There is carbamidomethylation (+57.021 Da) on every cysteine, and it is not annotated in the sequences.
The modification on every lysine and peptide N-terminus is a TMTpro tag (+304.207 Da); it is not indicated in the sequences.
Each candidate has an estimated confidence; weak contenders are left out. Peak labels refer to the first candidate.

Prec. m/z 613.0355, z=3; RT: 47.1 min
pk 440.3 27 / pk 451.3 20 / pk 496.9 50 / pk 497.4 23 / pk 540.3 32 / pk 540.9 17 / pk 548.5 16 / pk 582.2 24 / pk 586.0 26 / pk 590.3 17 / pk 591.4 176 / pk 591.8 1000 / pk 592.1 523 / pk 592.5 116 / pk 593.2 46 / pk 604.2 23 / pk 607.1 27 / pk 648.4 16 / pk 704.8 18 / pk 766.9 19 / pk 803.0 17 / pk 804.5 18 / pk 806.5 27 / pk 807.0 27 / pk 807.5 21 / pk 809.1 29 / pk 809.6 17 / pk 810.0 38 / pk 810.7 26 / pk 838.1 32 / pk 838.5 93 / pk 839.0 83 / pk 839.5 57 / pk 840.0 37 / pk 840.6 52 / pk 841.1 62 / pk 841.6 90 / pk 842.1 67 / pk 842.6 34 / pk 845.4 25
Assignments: 451.3 = y1; 496.9 = b4²⁺; 540.3 = b5²⁺; 845.4 = y4
Top hit: KAALSM[Oxidation]CK (prob. 90%)
PTMs: oxidation on M6
Molecular formula: C61[13C]21H144N14[15N]6O21S2
Calculated monoisotopic mass: 1836.0783 Da
Explained intensity: 4%
Cleavages seen: 3 of 7
Precursor neutral mass: 1836.085 Da
Order not shown by the fragments: K1-L4, M6-C7

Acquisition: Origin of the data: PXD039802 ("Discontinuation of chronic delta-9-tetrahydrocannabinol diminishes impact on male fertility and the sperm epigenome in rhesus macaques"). Sampled organism(s): Macaca mulatta. Experimental condition: run type: fraction series; material: seminal fluid; mixed conditions: pre-THC, moderate THC, heavy THC and post-discontinuation samples plus pooled reference. For digestion, trypsin was used. The measurements were made on Orbitrap Fusion. Fragment masses are of low resolution, good to about 0.5 m/z.